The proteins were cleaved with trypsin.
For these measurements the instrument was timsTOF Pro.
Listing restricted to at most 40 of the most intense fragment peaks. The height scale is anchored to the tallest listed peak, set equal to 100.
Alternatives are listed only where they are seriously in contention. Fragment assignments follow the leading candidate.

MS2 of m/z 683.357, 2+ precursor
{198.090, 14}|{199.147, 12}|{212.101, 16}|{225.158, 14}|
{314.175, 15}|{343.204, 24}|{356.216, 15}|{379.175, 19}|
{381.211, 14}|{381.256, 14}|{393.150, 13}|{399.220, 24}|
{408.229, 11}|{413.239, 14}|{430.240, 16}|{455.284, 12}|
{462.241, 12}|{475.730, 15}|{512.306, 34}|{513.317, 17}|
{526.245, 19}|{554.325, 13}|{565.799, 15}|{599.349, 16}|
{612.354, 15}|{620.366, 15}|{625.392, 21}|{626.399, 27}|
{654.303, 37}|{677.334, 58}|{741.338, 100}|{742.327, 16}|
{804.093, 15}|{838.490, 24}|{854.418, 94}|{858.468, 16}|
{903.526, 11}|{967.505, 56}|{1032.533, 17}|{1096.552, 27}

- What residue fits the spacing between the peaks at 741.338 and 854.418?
  The gap is 113.080, which matches leucine or isoleucine (L/I), residue mass 113.084.

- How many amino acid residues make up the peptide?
  12 residues.

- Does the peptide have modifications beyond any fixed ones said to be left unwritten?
  Yes. On the peptide: oxidation on M10.

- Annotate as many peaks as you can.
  {"y_3": 379.175, "y_4": 526.245, "y_5": 654.303, "y_6": 741.338, "y_7": 854.418, "y_8": 967.505, "y_9": 1096.552, "b_4": 399.220, "b_5": 512.306, "b_6": 625.392, "y_6-CH4SO": 677.334, "b_4-H2O": 381.211, "int ELL": 356.216, "int VELL": 455.284}

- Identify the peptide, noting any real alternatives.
  AVVELLSQFM(+15.99)GR - strong, 90%

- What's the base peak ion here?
  The ion y_6 accounts for m/z 741.338: the last 6 residues (SQFMGR), charge 1+.

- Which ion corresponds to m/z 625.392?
  m/z 625.392: b_6, the first 6 residues (AVVELL), charge 1+.

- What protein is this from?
  Histidinol-phosphate aminotransferase 1 (hisC1, Q9A671), residues 348 to 359.

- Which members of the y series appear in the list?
  y3, y4, y5, y6, y7, y8 and y9.